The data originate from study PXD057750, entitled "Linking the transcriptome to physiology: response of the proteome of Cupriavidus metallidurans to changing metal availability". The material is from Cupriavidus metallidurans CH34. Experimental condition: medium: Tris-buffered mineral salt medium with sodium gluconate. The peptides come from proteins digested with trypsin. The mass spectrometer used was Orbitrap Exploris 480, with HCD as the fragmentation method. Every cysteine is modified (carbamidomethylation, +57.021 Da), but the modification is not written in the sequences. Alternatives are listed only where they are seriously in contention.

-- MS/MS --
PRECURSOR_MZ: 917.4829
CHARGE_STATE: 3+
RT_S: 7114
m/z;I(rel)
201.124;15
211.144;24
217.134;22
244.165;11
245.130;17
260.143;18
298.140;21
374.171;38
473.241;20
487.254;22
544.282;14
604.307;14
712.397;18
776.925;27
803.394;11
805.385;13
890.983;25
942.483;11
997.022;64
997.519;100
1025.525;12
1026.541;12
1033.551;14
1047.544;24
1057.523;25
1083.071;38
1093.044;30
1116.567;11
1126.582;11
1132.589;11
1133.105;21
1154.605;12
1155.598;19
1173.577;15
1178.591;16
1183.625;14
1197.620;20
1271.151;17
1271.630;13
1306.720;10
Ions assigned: b2 (211.144); internal PFE (374.171); internal PFEV (473.241); b4 (487.254); y14^2 (712.397); y15^2 (776.925); y17^2 (890.983); y19^2 (997.022); y19^2 13C (997.519); y20^2 (1047.544); y21^2 (1083.071); y22^2 (1132.589)
Candidate sequences:
1. IPFEVATPDIDETPLAGERPAATALR (very likely, 90%)
PTMs: none
Chemical formula: C122H196N32O40
Bonds covered: 8 of 25
Protein match: 7-methyl-GTP pyrophosphatase (Rmet_2434, Q1LKL5)
Protein's organism: Cupriavidus metallidurans
Neutral mass: 2749.427 Da
Order not fixed by the main ion series: I1-P2, F3-E4, P8-D9, I10-D11, T13-R26